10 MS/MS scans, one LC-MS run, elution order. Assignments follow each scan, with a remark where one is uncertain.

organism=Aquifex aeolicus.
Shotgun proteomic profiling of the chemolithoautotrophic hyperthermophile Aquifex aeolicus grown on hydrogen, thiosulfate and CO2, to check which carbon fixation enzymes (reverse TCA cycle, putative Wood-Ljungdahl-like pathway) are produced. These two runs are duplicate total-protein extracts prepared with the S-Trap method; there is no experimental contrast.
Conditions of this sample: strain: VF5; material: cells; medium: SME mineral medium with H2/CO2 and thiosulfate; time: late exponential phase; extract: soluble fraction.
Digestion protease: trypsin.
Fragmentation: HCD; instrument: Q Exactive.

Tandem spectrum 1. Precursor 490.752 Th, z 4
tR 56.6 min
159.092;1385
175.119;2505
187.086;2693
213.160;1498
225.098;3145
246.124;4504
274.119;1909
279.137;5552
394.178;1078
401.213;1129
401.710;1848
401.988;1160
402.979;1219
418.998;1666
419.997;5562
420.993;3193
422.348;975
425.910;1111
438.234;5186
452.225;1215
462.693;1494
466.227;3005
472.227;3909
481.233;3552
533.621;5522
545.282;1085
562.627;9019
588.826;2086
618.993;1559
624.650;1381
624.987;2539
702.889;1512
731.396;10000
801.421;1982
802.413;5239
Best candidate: SWSHGEVKRPETLNYR selected as M+1
Conf.: high, 99%
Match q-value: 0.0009
From protein: DNA-directed RNA polymerase subunit beta' (rpoC, O67763)
Precursor neutral mass: 1958.979 Da (M+1 peak)
Explained peaks: [(731.396, "y12 2+"), (562.627, "y14 3+"), (533.621, "y13 3+"), (802.413, "b14-H2O 2+"), (246.124, "a2"), (225.098, "int SH"), (624.987, "y15 3+ 13C"), (175.119, "y1"), (588.826, "y9 2+"), (274.119, "b2"), (702.889, "y11 2+"), (159.092, "imm W"), (624.650, "y15 3+"), (452.225, "y3"), (425.910, "y10 3+")]

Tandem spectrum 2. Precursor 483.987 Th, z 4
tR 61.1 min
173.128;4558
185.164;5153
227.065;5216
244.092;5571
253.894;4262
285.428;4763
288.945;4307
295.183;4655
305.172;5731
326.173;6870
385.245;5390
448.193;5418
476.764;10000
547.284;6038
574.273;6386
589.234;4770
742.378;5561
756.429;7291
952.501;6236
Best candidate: DQGEHHIYPLDEHTLK selected as M+1
Conf.: low, 60%
Precursor neutral mass: 1931.919 Da (M+1 peak)
Explained peaks: [(476.764, "y8 2+"), (326.173, "int PLD"), (952.501, "y8"), (305.172, "y5-H2O 2+"), (244.092, "b2"), (742.378, "y6"), (227.065, "b2-NH3")]

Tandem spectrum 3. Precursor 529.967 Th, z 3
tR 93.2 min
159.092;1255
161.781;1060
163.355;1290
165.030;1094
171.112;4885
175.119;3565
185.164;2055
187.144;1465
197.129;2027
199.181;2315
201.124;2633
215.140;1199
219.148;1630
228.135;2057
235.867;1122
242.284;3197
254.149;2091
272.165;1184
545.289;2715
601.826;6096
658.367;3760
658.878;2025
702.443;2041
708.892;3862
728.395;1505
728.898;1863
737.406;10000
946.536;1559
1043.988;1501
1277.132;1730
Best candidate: IGTLLNLTSRDVER selected as M+1
Conf.: fairly high, 90%
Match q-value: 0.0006
From protein: DNA-directed RNA polymerase subunit beta' (rpoC, O67763)
Precursor neutral mass: 1586.879 Da (M+1 peak)
Explained peaks: [(737.406, "y13 2+"), (601.826, "y10 2+"), (171.112, "b2"), (708.892, "y12 2+"), (658.367, "y11 2+"), (175.119, "y1"), (545.289, "y9 2+"), (254.149, "b3-H2O"), (228.135, "int LN"), (197.129, "int TL-H2O"), (728.898, "y13-NH3 2+"), (728.395, "y13-H2O 2+"), (187.144, "int TL-CO"), (215.140, "int TL"), (272.165, "b3")]

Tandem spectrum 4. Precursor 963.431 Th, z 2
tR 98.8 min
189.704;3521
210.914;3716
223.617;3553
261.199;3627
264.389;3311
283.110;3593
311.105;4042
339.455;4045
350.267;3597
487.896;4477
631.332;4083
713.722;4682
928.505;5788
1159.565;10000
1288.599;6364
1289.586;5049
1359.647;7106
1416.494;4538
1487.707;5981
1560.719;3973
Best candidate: M(+15.99)YGAQAEGC(+71.04)SPIAQAWR
Conf.: low, 40%
Precursor neutral mass: 1924.847 Da
Explained peaks: [(1159.565, "y10"), (1359.647, "y12"), (1288.599, "y11"), (1487.707, "y13"), (928.505, "y8"), (631.332, "y5"), (311.105, "b2"), (283.110, "a2")]

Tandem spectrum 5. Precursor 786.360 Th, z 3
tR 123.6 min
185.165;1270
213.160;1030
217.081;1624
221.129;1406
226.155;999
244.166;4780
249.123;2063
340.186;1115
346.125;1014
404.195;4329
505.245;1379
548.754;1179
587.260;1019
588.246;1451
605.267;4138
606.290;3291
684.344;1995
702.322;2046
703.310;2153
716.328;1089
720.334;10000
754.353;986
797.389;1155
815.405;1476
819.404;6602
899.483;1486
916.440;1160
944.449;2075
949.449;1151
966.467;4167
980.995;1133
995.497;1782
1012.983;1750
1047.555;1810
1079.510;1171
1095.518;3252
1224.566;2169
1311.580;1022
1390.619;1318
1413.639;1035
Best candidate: FTGQGNPLETSEEFVNTTC(+57.02)PK selected as M+1
Conf.: fairly high, 90%
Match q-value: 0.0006
From protein: Leucine--tRNA ligase subunit alpha (leuS, O66680)
Precursor neutral mass: 2356.058 Da (M+1 peak)
Explained peaks: [(720.334, "y6"), (819.404, "y7"), (244.166, "y2"), (404.195, "y3"), (966.467, "y8"), (605.267, "b6"), (606.290, "y5"), (1095.518, "y9"), (1224.566, "y10"), (703.310, "y6-NH3"), (944.449, "b9"), (249.123, "b2"), (702.322, "b7"), (217.081, "int SE"), (815.405, "b8"), (588.246, "b6-NH3"), (221.129, "a2"), (505.245, "y4"), (1390.619, "b13"), (797.389, "b8-H2O"), (949.449, "y8-NH3"), (340.186, "int PLE"), (1311.580, "y11"), (587.260, "b6-H2O"), (346.125, "int SEE"), (226.155, "y2-H2O")]

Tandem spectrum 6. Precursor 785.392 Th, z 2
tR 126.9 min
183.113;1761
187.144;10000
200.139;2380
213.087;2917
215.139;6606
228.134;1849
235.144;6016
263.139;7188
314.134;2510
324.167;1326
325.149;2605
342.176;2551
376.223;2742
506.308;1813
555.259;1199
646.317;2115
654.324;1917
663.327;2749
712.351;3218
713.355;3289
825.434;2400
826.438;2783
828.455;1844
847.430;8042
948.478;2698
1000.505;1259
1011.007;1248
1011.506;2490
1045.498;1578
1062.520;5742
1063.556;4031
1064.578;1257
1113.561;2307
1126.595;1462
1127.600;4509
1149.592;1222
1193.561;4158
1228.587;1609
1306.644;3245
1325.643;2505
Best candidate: YVLMNTPEDFIAR selected as M+1
Conf.: fairly high, 90%
Precursor neutral mass: 1568.769 Da (M+1 peak)
Explained peaks: [(847.430, "y7"), (263.139, "b2"), (235.144, "a2"), (1062.520, "y9"), (1193.561, "y10"), (1306.644, "y11"), (376.223, "b3"), (948.478, "y8"), (506.308, "y4"), (1045.498, "y9-NH3")]

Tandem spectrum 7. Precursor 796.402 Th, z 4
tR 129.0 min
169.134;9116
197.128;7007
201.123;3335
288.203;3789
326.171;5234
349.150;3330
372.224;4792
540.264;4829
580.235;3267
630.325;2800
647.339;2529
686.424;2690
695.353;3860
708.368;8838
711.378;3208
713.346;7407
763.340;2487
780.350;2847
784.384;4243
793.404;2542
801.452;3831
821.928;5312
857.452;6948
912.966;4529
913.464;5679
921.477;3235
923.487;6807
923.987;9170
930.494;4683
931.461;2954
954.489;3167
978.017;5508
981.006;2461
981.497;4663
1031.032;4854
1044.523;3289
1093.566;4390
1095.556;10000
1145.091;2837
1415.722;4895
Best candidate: TSNNYTVYGQVLQAGGIPHNLGIAPDEPQK selected as M+1
Conf.: fairly high, 90%
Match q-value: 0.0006
From protein: Molybdopterin molybdenumtransferase (moeA1, O66448)
Precursor neutral mass: 3181.579 Da (M+1 peak)
Explained peaks: [(708.368, "y13 2+"), (713.346, "y6"), (857.452, "y17 2+"), (913.464, "y18-NH3 2+ 13C"), (978.017, "y19 2+"), (821.928, "y16 2+"), (1415.722, "y13"), (372.224, "y3"), (912.966, "y18-NH3 2+"), (784.384, "y7"), (349.150, "int YGQ"), (580.235, "b5"), (921.477, "y18 2+"), (954.489, "y9"), (780.350, "b7")]

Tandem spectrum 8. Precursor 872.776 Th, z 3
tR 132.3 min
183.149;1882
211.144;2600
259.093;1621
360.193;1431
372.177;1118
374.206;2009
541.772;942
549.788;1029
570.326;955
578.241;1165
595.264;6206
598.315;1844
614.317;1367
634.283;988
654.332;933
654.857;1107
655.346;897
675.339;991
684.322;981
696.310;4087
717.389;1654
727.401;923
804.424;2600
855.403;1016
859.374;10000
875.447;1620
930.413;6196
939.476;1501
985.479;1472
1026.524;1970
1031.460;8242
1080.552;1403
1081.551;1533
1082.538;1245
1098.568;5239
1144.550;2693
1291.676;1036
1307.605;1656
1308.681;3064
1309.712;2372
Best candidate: EEILKEENLPIYLTAYTPC(+57.02)YR selected as M+1
Conf.: high, 99%
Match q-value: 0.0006
From protein: Serine--tRNA ligase (serS, O66647)
Precursor neutral mass: 2615.306 Da (M+1 peak)
Explained peaks: [(859.374, "y6"), (1031.460, "y8"), (595.264, "y4"), (930.413, "y7"), (1098.568, "b9"), (696.310, "y5"), (1144.550, "y9"), (211.144, "int LP"), (374.206, "int PIY"), (183.149, "int LP-CO"), (598.315, "b10 2+"), (1307.605, "y10"), (259.093, "b2"), (1081.551, "b9-NH3"), (985.479, "b8"), (1080.552, "b9-H2O"), (578.241, "y4-NH3"), (372.177, "b3"), (654.857, "b11 2+"), (1291.676, "b11-NH3"), (549.788, "b9 2+")]

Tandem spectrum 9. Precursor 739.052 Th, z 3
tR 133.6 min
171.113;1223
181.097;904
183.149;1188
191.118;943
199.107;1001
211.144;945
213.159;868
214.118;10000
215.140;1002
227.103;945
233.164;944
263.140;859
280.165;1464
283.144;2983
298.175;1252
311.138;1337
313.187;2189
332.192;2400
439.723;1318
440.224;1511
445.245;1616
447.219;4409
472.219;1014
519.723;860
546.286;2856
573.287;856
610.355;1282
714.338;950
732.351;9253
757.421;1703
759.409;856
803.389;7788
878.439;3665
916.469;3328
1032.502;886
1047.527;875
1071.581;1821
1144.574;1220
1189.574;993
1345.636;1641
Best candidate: VNVPTVFISGGPMLAGEVN(+0.98)GQK
Conf.: high, 99%
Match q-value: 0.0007
From protein: Dihydroxy-acid dehydratase (ilvD, O67009)
Precursor neutral mass: 2214.134 Da
Explained peaks: [(214.118, "b2"), (732.351, "y7"), (803.389, "y8"), (447.219, "y4"), (916.469, "y9"), (546.286, "y5"), (332.192, "y3"), (313.187, "b3"), (1071.581, "b11"), (757.421, "b7"), (1345.636, "y14"), (445.245, "int PTVF"), (280.165, "int VPT-H2O"), (610.355, "b6"), (298.175, "int VPT"), (171.113, "int PT-CO"), (1144.574, "y11"), (199.107, "int PT"), (714.338, "y7-H2O"), (181.097, "int PT-H2O")]

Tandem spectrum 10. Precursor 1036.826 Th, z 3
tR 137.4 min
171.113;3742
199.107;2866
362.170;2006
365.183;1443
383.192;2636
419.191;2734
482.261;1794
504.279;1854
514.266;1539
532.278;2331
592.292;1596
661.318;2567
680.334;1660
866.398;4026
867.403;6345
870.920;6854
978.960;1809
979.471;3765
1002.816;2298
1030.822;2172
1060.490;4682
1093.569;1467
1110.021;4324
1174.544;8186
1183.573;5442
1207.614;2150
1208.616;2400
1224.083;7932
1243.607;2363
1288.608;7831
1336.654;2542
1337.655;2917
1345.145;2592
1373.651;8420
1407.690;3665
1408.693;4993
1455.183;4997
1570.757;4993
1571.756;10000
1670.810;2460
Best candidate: TPYGLEVEVYTDERPDVFFFSENPTR selected as M+1
Conf.: fairly high, 90%
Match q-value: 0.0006
From protein: Phosphoribosylformylglycinamidine synthase subunit PurL (purL, O67691)
Precursor neutral mass: 3107.456 Da (M+1 peak)
Explained peaks: [(1373.651, "y23 2+"), (1174.544, "y19 2+"), (1224.083, "y20 2+"), (1288.608, "y21 2+"), (870.920, "y14 2+"), (1455.183, "y24 2+"), (1060.490, "y17 2+"), (1110.021, "y18 2+"), (979.471, "y8-H2O"), (171.113, "a2"), (199.107, "b2"), (419.191, "b4"), (1345.145, "y22 2+"), (661.318, "b6"), (1243.607, "y10"), (532.278, "b5"), (1030.822, "precursor-NH3 3+"), (362.170, "b3"), (504.279, "a5"), (978.960, "y16 2+"), (514.266, "b5-H2O")]